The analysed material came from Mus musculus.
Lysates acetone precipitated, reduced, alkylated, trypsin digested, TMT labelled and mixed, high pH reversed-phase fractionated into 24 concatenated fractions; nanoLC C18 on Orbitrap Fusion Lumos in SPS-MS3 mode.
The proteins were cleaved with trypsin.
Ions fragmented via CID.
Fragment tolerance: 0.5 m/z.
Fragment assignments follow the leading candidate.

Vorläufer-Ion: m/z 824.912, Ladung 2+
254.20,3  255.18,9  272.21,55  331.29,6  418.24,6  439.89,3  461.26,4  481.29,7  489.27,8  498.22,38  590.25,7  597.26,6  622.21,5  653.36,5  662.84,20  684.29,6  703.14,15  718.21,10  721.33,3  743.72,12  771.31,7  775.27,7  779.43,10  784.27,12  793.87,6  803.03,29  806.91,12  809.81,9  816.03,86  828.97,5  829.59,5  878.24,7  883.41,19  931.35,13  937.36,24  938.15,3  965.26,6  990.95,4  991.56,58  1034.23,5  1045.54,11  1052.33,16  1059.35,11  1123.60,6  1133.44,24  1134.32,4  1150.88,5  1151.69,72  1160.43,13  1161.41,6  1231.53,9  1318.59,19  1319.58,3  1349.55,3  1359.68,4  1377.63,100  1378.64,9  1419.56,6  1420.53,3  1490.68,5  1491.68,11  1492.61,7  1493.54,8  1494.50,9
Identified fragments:
254.20,y2-H2O
255.18,y2-NH3
272.21,y2
331.29,b1
418.24,b2
461.26,a3
481.29,y4-NH3
489.27,b3
498.22,y4
590.25,b4
597.26,y5
684.29,y6
718.21,b5
771.31,y7
816.03,precursor-H2O^2
878.24,b6
931.35,y8
937.36,a7
965.26,b7
1052.33,b8
1059.35,y9
1123.60,a9
1133.44,b9-H2O
1134.32,b9-H2O iso1
1151.69,b9
1160.43,y10
1161.41,y10 iso1
1231.53,y11
1318.59,y12
1319.58,y12 iso1
1349.55,a11
1359.68,b11-H2O
1377.63,b11
1378.64,b11 iso1
Ranked matches:
1. (+229.16)-TSATQC(+57.02)SSVPEPR | high
Formula: C64[13C]4H114N19[15N]O25S
Calculated mass: 1647.8089 Da
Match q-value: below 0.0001
Observed mass: 1647.809 Da
Order taken from the database: P10-E11, P12-R13